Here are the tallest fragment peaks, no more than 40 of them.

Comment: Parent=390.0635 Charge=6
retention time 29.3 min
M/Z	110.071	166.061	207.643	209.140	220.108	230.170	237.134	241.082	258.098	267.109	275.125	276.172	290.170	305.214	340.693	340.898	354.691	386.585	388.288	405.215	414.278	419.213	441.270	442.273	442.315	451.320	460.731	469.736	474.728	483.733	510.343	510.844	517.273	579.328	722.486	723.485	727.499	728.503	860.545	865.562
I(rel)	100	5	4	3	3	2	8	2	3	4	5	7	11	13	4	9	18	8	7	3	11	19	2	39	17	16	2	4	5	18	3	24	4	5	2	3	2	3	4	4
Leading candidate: (+304.21)-HHEEEIVHHK(+304.21)K(+304.21) [99%]
Modifications: a TMTpro tag on the N-terminus, a TMTpro tag on K10 and a TMTpro tag on K11 | Error: -0.2 ppm | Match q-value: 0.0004 | Order not shown by the fragments: I6-V7
Fragment annotation: 451.32 (y1); 442.32 (y2^2); 510.84 (y3^2); 340.90 (y3^3); 386.59 (y4^3); 442.27 (b1); 579.33 (b2); 290.17 (b2^2); 354.69 (b3^2); 419.21 (b4^2); 483.73 (b5^2); 474.73 (b5-H2O^2); 414.28 (a1); 209.14 (int VH-CO); 237.13 (int VH); 267.11 (int HE); 275.13 (int HH); 110.07 (immonium H); 305.21 (tag ion)

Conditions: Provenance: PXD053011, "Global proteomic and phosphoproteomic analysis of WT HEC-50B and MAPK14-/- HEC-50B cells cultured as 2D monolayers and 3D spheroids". Source organism: Homo sapiens. Sample details: strain: HEC-50B; material: cells; time: 12 days culture; extract: phosphopeptides (Fe-NTA enrichment); mixed conditions: wild type and MAPK14 knockout, 2D monolayer and 3D spheroid; fraction: 2. The peptides result from digestion with trypsin. Fragment spectra were generated by HCD and measured on Orbitrap Exploris 480.